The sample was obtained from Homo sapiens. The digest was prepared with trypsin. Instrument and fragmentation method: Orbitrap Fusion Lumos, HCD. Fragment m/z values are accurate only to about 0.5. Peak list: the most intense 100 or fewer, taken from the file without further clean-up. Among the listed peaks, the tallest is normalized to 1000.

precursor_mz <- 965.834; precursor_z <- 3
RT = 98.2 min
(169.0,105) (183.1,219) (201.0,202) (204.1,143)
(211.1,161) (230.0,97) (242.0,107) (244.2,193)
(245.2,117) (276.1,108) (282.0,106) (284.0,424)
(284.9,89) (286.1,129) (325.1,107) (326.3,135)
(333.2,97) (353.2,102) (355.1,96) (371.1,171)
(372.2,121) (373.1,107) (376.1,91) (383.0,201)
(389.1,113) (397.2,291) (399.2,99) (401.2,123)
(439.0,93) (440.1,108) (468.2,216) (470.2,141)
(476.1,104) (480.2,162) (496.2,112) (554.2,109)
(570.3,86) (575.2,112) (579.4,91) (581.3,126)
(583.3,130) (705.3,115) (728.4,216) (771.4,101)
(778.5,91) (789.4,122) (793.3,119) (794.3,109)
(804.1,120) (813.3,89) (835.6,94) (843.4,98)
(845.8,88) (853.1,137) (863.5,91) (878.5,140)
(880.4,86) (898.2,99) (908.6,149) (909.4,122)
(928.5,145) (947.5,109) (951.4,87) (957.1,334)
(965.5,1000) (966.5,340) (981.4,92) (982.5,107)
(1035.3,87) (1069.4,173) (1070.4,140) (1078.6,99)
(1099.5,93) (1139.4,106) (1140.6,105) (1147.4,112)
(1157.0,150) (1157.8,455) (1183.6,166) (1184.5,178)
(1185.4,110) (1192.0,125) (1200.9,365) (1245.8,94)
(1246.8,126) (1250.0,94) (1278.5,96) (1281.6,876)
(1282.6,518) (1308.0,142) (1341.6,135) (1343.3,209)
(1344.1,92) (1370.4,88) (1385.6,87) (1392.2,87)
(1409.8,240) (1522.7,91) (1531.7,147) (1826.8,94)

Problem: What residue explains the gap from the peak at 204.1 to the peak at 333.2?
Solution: Observed difference: 129.1. Matching residue: glutamate (E). Residue mass: 129.0.

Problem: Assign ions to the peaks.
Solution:
204.1  y2 +GK
333.2  y3 +E
480.2  y4 +F
581.3  y5 +T
728.4  y6 +F
843.4  y7 +D
1069.4  y9 +LL
1184.5  y10 +D
1281.6  y11 +P
1409.8  y12 +K
1522.7  y13 +L
1157.0  y20++
1200.9  y21++ +S
1250.0  y22++ +V
1343.3  y24++ +AD
1392.2  y25++ +P
211.1  b2 +LP
397.2  b4 +AD
496.2  b5 +V
583.3  b6 +S
183.1  a2
468.2  a5
1070.4  y9 isotope
1185.4  y10 isotope
1282.6  y11 isotope

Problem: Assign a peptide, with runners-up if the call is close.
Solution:
1. LPADVSPINYSLCLKPDLLDFTFEGK [99%]

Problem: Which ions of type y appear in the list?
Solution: y2, y3, y4, y5, y6, y7, y9, y10, y11, y12, y13, y20, y21, y22, y24 and y25.

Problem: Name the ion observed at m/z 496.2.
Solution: The ion b5 gives the peak at m/z 496.2; it corresponds to the first 5 residues (LPADV), charge 1+.

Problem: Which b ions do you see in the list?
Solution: b2, b4, b5 and b6.

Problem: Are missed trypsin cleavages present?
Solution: No site was missed.